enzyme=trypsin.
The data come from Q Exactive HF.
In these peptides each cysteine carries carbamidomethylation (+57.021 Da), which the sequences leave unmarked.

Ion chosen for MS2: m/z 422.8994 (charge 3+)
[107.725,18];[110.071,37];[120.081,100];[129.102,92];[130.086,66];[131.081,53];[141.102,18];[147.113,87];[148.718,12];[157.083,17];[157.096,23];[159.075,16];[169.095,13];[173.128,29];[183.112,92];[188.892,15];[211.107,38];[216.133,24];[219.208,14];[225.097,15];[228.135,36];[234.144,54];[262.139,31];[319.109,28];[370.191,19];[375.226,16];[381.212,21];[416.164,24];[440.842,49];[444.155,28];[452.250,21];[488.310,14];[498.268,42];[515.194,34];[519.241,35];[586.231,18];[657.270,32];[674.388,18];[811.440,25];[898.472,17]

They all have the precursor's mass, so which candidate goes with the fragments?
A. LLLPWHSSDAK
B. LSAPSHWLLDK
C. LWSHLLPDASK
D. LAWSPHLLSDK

B fits best. Match counts for b and y ions: 1 for A, 8 for B, 2 for C and 2 for D.

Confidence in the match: 99%
Fragment matches:
- imm. H, 110.071
- y1-H2O, 129.102
- y1-NH3, 130.086
- y1, 147.113
- a2, 173.128
- b2-H2O, 183.112
- y2, 262.139
- y3, 375.226
- y4, 488.310
- y8^2, 498.268
- y5, 674.388
- y6, 811.440
- y7, 898.472